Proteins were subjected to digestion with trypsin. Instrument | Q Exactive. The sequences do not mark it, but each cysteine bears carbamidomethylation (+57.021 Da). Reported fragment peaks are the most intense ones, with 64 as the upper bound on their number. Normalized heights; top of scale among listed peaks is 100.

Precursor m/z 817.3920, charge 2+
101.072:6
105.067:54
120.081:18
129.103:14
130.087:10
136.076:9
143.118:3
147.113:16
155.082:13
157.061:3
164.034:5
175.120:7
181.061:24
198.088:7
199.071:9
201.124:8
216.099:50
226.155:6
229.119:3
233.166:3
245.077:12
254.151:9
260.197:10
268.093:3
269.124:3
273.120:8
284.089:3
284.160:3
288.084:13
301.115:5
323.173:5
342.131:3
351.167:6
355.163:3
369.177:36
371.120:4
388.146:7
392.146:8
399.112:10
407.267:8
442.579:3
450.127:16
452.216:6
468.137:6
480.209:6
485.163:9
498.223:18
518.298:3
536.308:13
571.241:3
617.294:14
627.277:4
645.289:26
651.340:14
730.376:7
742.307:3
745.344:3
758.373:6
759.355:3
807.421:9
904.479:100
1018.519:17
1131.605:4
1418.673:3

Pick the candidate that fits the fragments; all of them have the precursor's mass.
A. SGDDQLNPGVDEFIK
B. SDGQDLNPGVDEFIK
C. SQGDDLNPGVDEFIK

C

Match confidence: near certain, 99%
Ions assigned: 101.072 -> imm Q; 120.081 -> imm F; 129.103 -> y1-18; 130.087 -> y1-17; 147.113 -> y1; 155.082 -> PG internal; 198.088 -> b2-18; 199.071 -> b2-17; 201.124 -> DL-28 internal; 216.099 -> b2; 229.119 -> DL internal; 245.077 -> DE internal; 254.151 -> PGV internal; 260.197 -> y2; 269.124 -> NPG internal; 273.120 -> b3; 288.084 -> GDD internal; 301.115 -> QGD internal; 369.177 -> PGVD internal; 371.120 -> b4-17; 388.146 -> b4; 392.146 -> DEF internal; 407.267 -> y3; 485.163 -> b5-18; 498.223 -> PGVDE internal; 518.298 -> y4-18; 536.308 -> y4; 645.289 -> PGVDEF internal; 651.340 -> y5; 807.421 -> y7; 904.479 -> y8; 1018.519 -> y9; 1131.605 -> y10; 1418.673 -> y13